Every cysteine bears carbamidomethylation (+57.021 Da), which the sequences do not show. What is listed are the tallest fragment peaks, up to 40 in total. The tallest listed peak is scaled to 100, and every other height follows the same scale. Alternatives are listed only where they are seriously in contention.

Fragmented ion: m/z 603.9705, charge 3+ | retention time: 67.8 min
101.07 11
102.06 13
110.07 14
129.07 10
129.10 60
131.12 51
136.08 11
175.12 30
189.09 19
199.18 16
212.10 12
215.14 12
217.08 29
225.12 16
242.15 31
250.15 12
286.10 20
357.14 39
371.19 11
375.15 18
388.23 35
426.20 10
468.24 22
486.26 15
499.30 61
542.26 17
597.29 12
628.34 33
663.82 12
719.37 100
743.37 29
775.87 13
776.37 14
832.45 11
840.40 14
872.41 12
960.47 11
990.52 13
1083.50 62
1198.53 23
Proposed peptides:
- LQELKDPNEDEPNIR (99%)
Modified residues: none
Elemental formula: C76H124N22O29
Calculated monoisotopic mass: 1808.8905 Da
Error: -0.4 ppm
Explained intensity: 46%
Cleavages seen: 10 of 14
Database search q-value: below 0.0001
Protein: Differentially expressed in FDCP 8 homolog (DEF8, Q6ZN54)
Taxon: Homo sapiens
Neutral mass: 1808.890 Da
Order not fixed by the main ion series: L1-Q2, P7-N8, P12-I14
Matched peaks: y(1) at 175.12, y(4) at 499.30, y(4)^2+ at 250.15, y(5) at 628.34, y(6) at 743.37, y(7) at 872.41, y(9) at 1083.50, y(9)^2+ at 542.26, y(10) at 1198.53, y(11)^2+ at 663.82, b(2) at 242.15, b(3) at 371.19, y(13)-18^2+ at 775.87, y(13)-17^2+ at 776.37, y(14)-17^2+ at 840.40, b(2)-17 at 225.12, int(PN) at 212.10, int(ELKD) at 486.26, Q immonium at 101.07, E immonium at 102.06

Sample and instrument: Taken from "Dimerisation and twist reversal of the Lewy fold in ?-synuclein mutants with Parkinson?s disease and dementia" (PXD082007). Species of origin: Homo sapiens. Sample conditions: material: brain; extract: sarkosyl-insoluble fraction; clinical group: Parkinson's disease; method: label-free LC-MS/MS, Q Exactive Plus. Peptides were generated by digestion with trypsin. For these spectra the fragmentation method was HCD.